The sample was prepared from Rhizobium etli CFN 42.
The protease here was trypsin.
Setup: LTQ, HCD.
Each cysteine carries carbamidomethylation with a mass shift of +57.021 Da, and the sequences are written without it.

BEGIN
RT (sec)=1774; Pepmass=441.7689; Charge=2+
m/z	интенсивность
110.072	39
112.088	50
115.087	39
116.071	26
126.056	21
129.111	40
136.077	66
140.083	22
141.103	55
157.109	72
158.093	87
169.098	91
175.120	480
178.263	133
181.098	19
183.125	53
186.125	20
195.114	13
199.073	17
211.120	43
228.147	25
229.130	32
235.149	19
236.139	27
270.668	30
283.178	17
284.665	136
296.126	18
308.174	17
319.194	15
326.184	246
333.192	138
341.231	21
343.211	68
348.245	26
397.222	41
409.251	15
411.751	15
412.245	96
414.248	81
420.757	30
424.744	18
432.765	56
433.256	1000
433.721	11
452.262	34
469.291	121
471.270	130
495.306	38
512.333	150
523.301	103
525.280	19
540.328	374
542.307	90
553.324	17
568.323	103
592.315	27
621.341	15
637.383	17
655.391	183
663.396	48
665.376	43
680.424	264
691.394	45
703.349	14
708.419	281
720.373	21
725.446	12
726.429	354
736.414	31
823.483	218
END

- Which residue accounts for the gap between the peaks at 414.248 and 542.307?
  Taking the difference yields 128.059, in agreement with glutamine (Q), residue mass 128.059.

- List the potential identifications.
  1. RALQAPAR, probability 99%

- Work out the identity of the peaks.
  y_1 175.120, y_3 343.211, y_4 414.248, y_5 542.307, y_6 655.391, y_7 726.429, b_2 228.147, b_3 341.231, b_4 469.291, b_4^2 235.149, b_5 540.328, b_5^2 270.668, b_6 637.383, b_6^2 319.194, b_7 708.419, y_1-H2O 157.109, y_1-NH3 158.093, y_2-NH3 229.130, y_3-NH3 326.184, y_4-NH3 397.222, y_5-NH3 525.280, b_2-NH3 211.120, b_4-NH3 452.262, b_5-NH3 523.301, b_7-NH3 691.394, a_5 512.333, a_7 680.424, p-H2O^2 432.765, p-NH3^2 433.256, int(AP-CO) 141.103, int(AP) 169.098, immonium R-NH3 112.088

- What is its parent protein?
  Chaperonin GroEL 1 (groEL1, Q2KBZ7), residues 444 to 451.

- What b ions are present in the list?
  b2, b3, b4, b5, b6 and b7.

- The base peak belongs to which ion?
  The peak at m/z 433.256 comes from p-NH3^2, that is, the whole peptide after loss of ammonia.